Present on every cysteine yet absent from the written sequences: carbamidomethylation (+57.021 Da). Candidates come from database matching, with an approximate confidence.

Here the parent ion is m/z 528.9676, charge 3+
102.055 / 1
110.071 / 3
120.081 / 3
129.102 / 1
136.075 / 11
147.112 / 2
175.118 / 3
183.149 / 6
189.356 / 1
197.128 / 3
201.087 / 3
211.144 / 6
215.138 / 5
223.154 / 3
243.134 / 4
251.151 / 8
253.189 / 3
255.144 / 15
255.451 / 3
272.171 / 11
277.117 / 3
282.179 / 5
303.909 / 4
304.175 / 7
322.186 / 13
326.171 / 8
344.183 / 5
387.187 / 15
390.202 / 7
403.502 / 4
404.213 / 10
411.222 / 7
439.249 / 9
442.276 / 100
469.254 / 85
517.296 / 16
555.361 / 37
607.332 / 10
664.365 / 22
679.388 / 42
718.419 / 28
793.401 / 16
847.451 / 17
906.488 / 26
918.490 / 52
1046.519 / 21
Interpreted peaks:
* 102.055 = immonium E
* 110.071 = immonium H
* 120.081 = immonium F
* 129.102 = y1-H2O
* 147.112 = y1
* 183.149 = int PL-CO
* 211.144 = int PL
* 215.138 = int LE-CO
* 223.154 = a2
* 243.134 = int LE
* 251.151 = b2
* 277.117 = int EF
* 304.175 = b3-H2O
* 322.186 = b3
* 387.187 = y3-NH3
* 390.202 = int LEF
* 404.213 = y3
* 469.254 = b4
* 517.296 = y4
* 664.365 = y5
* 679.388 = b6
* 793.401 = y6
* 906.488 = y7
Proposed peptide: HLAFPLLEFLQEK [high, 99%]
Mods: none
Monoisotopic mass: 1583.8712 Da
Error: +6.2 ppm
Intensity explained: 46%
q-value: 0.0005
From protein: Eukaryotic translation initiation factor 3 subunit E N-terminal domain-containing protein (PPAR00522_LOCUS4385, A0A7S0YBW3)
Residues: 19-31

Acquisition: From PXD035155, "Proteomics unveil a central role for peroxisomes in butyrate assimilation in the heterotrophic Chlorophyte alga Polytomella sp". organism=Polytomella sp. SAG 198.80. Total cell proteins stacked in 12% SDS-PAGE, in-gel trypsin digestion; nanoLC-MS/MS on Ultimate 3000 RSLCnano with C18 column (80 min gradient) and Q Exactive HF; label-free MS1 quantification. Recorded for this sample: strain: SAG 198.80; material: cells; medium: HAP medium with acetate (1 gC/L); time: exponential growth phase. Digestion enzyme: trypsin. The measurements were made on Q Exactive HF.